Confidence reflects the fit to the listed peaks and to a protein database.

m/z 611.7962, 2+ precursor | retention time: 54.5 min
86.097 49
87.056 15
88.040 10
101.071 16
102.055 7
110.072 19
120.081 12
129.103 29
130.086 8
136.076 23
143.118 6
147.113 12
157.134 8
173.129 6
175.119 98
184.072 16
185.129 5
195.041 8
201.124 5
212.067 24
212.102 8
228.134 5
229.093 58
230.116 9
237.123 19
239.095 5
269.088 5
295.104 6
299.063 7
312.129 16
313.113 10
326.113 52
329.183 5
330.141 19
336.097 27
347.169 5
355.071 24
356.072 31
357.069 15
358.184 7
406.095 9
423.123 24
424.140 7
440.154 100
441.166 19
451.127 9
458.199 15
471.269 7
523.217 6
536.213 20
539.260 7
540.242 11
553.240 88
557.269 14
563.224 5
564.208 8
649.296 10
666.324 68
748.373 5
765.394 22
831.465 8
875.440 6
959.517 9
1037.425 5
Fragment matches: y1 +R 175.119, y2 +C[Trioxidation] 326.113, y3 +N 440.154, y4 +I 553.240, y5 +L 666.324, y6 +V 765.394, b2 +NN 229.093, b3 +T 330.141, b4 +Q 458.199, b5 +V 557.269, y4-NH3 536.213, y5-NH3 649.296, y6-NH3 748.373, b2-NH3 212.067, b3-H2O 312.129, b3-NH3 313.113, b5-H2O 539.260, b5-NH3 540.242, a1 87.056, int TQ-H2O 212.102, int QV 228.134, int TQ 230.116, int TQV 329.183, immonium L/I 86.097, immonium Q 101.071
Assignment: NNTQVLINC[Trioxidation]R
Confidence in the match: probable, 90%
Intensity explained: 63%
Backbone bonds with an ion: 8 of 9
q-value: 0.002
From protein: Small nuclear ribonucleoprotein Sm D2 (SNRPD2, P62316)

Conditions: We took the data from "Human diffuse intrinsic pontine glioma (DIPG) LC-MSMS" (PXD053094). The specimen is from Homo sapiens. Sample details: material: anti-Flag immunoprecipitate from whole-cell lysate; extract: Flag affinity pull-down, SDS-PAGE gel bands. Enzyme: trypsin. Instrument: Q Exactive HF; fragmentation: HCD.